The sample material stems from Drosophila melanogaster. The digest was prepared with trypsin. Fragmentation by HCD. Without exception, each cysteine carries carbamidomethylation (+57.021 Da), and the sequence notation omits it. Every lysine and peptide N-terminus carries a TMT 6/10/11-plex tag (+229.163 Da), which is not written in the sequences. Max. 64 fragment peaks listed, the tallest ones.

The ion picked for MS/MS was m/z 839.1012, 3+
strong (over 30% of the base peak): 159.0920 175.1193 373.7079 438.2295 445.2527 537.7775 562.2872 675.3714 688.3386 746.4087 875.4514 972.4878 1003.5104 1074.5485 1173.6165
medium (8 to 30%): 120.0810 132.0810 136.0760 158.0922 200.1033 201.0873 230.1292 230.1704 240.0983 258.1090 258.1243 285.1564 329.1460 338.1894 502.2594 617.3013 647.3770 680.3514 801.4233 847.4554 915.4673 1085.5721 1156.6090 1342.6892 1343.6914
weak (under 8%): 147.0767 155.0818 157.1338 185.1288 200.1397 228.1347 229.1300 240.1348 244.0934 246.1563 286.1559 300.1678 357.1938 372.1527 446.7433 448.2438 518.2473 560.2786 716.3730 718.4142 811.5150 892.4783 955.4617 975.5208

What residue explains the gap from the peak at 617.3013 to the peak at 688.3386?
That is a gap of 71.0373, so it matches alanine (A) (residue mass 71.0371).

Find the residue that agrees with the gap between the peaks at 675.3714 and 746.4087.
The difference is 71.0373, which corresponds to alanine (A), residue mass 71.0371.

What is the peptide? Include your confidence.
SMNLAEQAVWALGNIAGDGAAAR
Estimated confidence: 0.99

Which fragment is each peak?
157.1338 (int(LA-28)) | 158.0922 (y1-17) | 159.0920 (imm W) | 175.1193 (y1) | 185.1288 (int(LA)) | 200.1033 (int(QA)) | 200.1397 (int(NL-28)) | 201.0873 (int(AE)) | 228.1347 (int(NL)) | 229.1300 (y2-17) | 230.1292 (int(WA-28)) | 230.1704 (whole tag) | 240.0983 (int(EQ-18)) | 244.0934 (int(AGD)) | 246.1563 (y2) | 258.1090 (int(EQ)) | 258.1243 (int(WA)) | 285.1564 (int(LGN)) | 286.1559 (int(VW)) | 300.1678 (y3-17) | 329.1460 (int(AEQ)) | 357.1938 (int(AVW)) | 445.2527 (y5) | 448.2438 (b2) | 560.2786 (y6) | 562.2872 (b3) | 617.3013 (y7) | 647.3770 (a4) | 675.3714 (b4) | 688.3386 (y8) | 718.4142 (a5) | 746.4087 (b5) | 801.4233 (y9) | 847.4554 (a6) | 875.4514 (b6) | 915.4673 (y10) | 955.4617 (y11-17) | 972.4878 (y11) | 975.5208 (a7) | 1003.5104 (b7) | 1074.5485 (b8) | 1085.5721 (y12) | 1156.6090 (y13) | 1173.6165 (b9) | 1342.6892 (y14) | 1343.6914 (y14 iso1)

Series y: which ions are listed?
y1, y2, y5, y6, y7, y8, y9, y10, y11, y12, y13 and y14.

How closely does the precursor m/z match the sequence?
A theoretical m/z of 839.1023 puts the error at -1.4 ppm.